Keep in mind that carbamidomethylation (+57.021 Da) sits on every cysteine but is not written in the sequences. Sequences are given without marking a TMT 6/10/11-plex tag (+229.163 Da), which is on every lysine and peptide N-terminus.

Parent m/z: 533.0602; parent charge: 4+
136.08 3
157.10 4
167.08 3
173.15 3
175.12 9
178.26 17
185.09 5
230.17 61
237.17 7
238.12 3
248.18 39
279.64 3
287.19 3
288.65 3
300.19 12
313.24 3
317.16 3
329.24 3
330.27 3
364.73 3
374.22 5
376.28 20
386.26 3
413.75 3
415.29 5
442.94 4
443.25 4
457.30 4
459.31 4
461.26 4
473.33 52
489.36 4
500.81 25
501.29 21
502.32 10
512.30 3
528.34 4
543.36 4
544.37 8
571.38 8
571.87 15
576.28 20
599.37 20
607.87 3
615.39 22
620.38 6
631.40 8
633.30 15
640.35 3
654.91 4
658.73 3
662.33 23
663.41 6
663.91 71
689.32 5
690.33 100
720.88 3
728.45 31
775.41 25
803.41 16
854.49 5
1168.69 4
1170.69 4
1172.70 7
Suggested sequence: GSSDGGLPSGKPSAPK
Confidence in the match: secure
Other candidates: none found
Mods: only the fixed ones
Molecular formula: C84[13C]12H160N21[15N]3O29
Precursor error: +1.0 ppm
Explained intensity: 71%
Backbone bonds with an ion: 15 of 15
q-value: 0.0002
Stretches of unproven order: none
Annotation: b6 at 690.33, y9(2+) at 663.91, cleaved tag at 230.17, y2 at 473.33, y5 at 728.45, a7 at 775.41, a6 at 662.33, y8(2+) at 615.39, y1 at 376.28, b4 at 576.28, PSGK internal at 599.37, b7 at 803.41, b5 at 633.30, y7(2+) at 571.87, SGK internal at 502.32, y4 at 631.40, y3 at 544.37, y2(2+) at 237.17, GK internal at 415.29, PS internal at 185.09, b2 at 374.22, PS-CO internal at 157.10, y9(3+) at 442.94, b3 at 461.26, y9-H2O(2+) at 654.91, y6(2+) at 543.36, b3-H2O at 443.25, PS-H2O internal at 167.08, b1 at 287.19, y5(2+) at 364.73

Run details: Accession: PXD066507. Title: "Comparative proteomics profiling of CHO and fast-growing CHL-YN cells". The material is from Cricetulus griseus. Conditions of this sample: tmt channels: CHO-K1-IgG cells, CHL-YN-IgG cells, lung tissue (triplicates); fraction: 12. The peptides come from proteins digested with trypsin. Fragmentation was carried out by HCD, with Orbitrap Fusion Lumos as the instrument.